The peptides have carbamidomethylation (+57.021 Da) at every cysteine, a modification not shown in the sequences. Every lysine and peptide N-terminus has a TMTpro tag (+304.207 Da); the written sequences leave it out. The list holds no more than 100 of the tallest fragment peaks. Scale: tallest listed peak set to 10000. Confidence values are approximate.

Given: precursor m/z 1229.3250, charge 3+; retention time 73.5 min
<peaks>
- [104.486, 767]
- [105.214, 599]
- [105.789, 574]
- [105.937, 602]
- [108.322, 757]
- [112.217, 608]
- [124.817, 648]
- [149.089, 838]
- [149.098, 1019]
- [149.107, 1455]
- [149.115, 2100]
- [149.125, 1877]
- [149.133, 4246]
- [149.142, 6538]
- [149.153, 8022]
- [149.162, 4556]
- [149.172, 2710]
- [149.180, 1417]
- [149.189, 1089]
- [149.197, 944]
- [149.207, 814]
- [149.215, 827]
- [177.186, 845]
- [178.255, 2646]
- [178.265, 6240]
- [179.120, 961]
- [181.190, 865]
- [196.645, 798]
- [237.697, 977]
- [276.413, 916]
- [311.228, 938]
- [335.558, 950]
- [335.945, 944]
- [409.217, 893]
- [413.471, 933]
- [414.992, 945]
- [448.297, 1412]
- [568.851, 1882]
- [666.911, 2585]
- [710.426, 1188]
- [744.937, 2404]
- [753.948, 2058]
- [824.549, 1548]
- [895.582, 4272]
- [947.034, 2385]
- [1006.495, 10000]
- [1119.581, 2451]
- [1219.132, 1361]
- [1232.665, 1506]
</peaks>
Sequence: SKAPGSPVSSLSADQASSSTLLPLNSGEFSR 90%
PTMs: only the fixed ones | Molecular formula: C146[13C]14H263N39[15N]4O55 | Calculated monoisotopic mass: 3684.9456 Da | Precursor error: +2.1 ppm | Protein: Tether containing UBX domain for GLUT4 (Aspscr1, Q8VBT9) | Location: 188-218 | Residues the ladder does not order: S1-K2, P4-S6, P7-V8, L11-D14, Q15-T20, P23-E28, F29-R31
Explained peaks: 409.217: y3, 1006.495: y9, 1119.581: y10, 1232.665: y11, 824.549: b2, 895.582: b3, 448.297: b3^2, 568.851: b6^2, 666.911: b8^2, 710.426: b9^2, 753.948: b10^2, 947.034: b14^2, 744.937: b10-H2O^2, 1219.132: b20-NH3^2

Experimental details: Species: Mus musculus. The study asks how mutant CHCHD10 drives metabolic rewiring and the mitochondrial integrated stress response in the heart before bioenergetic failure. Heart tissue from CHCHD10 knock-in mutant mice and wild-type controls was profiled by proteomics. Conditions of this sample: material: heart. The enzyme used for digestion was trypsin. Spectra were recorded on Orbitrap Fusion Lumos using HCD fragmentation.